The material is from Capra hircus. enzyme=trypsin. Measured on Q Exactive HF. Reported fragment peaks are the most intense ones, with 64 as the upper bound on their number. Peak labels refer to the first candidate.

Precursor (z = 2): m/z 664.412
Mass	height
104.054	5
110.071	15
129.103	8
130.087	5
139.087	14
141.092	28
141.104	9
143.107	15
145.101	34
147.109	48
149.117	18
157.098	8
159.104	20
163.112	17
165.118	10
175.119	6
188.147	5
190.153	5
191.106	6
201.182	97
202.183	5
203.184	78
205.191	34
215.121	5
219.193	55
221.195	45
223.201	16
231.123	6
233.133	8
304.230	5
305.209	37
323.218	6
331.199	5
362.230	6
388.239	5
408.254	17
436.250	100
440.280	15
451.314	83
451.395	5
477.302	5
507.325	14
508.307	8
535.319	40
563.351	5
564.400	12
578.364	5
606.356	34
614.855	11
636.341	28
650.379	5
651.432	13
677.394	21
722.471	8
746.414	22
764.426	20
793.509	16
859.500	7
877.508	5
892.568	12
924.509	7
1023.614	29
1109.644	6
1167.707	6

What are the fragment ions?
y1 451.314, y2 564.400, y3 651.432, y4 722.471, y5 793.509, y6 892.568, b1 436.250, b2 535.319, b3 606.356, b4 677.394, b5 764.426, b6 877.508, b5-H2O 746.414, b6-H2O 859.500, a1 408.254, a2 507.325, a3 578.364, Imm-M 104.054, cleaved tag 305.209

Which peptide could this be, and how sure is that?
[iTRAQ8plex]-MVAASIK[iTRAQ8plex] (99%)

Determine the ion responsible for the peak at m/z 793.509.
The signal at m/z 793.509 corresponds to y5, namely the last 5 residues (AASIK), charge 1+.